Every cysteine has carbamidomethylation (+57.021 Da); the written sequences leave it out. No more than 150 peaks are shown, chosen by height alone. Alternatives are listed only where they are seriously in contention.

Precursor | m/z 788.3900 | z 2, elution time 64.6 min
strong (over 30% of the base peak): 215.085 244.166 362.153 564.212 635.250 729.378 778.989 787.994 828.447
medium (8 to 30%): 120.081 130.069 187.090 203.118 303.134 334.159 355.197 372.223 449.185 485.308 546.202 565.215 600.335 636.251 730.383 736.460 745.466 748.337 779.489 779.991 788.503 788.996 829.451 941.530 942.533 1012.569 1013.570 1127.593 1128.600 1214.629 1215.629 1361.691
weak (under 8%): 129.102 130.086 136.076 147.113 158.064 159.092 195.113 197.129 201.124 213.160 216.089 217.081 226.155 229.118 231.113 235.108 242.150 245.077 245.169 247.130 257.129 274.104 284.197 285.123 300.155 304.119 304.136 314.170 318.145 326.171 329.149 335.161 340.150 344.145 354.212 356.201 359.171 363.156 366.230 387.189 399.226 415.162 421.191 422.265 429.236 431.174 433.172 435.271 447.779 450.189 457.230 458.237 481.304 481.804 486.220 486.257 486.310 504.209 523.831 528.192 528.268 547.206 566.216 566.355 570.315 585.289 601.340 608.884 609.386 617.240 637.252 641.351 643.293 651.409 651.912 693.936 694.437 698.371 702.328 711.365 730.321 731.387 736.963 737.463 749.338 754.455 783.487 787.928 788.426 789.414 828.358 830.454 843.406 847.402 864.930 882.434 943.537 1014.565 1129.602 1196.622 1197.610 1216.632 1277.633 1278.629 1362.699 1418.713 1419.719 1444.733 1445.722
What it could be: {"(+26.02)-MGFSDALVEDLQPK": "strong"}
PTMs: an acetaldehyde adduct on the N-terminus; Calculated monoisotopic mass: 1574.7650 Da; Error: +0.3 ppm; Share of listed intensity explained: 74%; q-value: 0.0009; Species: Synechocystis sp.
Ions assigned:
- 120.081: F immonium
- 129.102: y1-18
- 130.069: a1
- 130.086: y1-17
- 147.113: y1
- 158.064: b1
- 187.090: a2
- 201.124: int. VE-28
- 213.160: int. LV
- 215.085: b2
- 216.089: b2+i
- 217.081: int. ED-28
- 226.155: y2-18
- 229.118: int. VE
- 235.108: int. FS
- 242.150: int. LQ
- 244.166: y2
- 245.077: int. ED
- 245.169: y2+i
- 274.104: int. SDA
- 284.197: int. ALV
- 300.155: int. DAL
- 334.159: a3
- 335.161: a3+i
- 344.145: b3-18
- 354.212: y3-18
- 355.197: y3-17
- 356.201: y3-17+i
- 362.153: b3
- 363.156: b3+i
- 372.223: y3
- 387.189: int. SDAL
- 399.226: int. DALV
- 421.191: a4
- 431.174: b4-18
- 449.185: b4
- 450.189: b4+i
- 457.230: int. LVED
- 458.237: int. LVED+i
- 485.308: y4
- 486.220: int. EDLQ
- 486.310: y4+i
- 546.202: b5-18
- 547.206: b5-18+i
- 564.212: b5
- 565.215: b5+i
- 566.216: b5+2i
- 600.335: y5
- 601.340: y5+i
- 617.240: b6-18
- 635.250: b6
- 636.251: b6+i
- 637.252: b6+2i
- 711.365: y6-18
- 729.378: y6
- 730.321: b7-18
- 730.383: y6+i
- 731.387: y6+2i
- 748.337: b7
- 749.338: b7+i
- 828.447: y7
- 829.451: y7+i
- 830.454: y7+2i
- 847.402: b8
- 941.530: y8
- 942.533: y8+i
- 943.537: y8+2i
- 1012.569: y9
- 1013.570: y9+i
- 1014.565: y9+2i
- 1127.593: y10
- 1128.600: y10+i
- 1129.602: y10+2i
- 1196.622: y11-18
- 1197.610: y11-17
- 1214.629: y11
- 1215.629: y11+i
- 1216.632: y11+2i
- 1361.691: y12
- 1362.699: y12+i
- 1418.713: y13
- 1419.719: y13+i

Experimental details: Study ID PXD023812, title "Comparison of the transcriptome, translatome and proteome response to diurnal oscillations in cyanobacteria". The sample material stems from Synechocystis sp. PCC 6803 substr. GT-I. The sample: strain: PCC 6803 substrain GT-I; material: cells; medium: BG-11; setting: turbidostat photobioreactor, artificial day-night light regime, 7% CO2. Proteins were proteolysed with trypsin. Spectra from Q Exactive HF, fragmentation method HCD.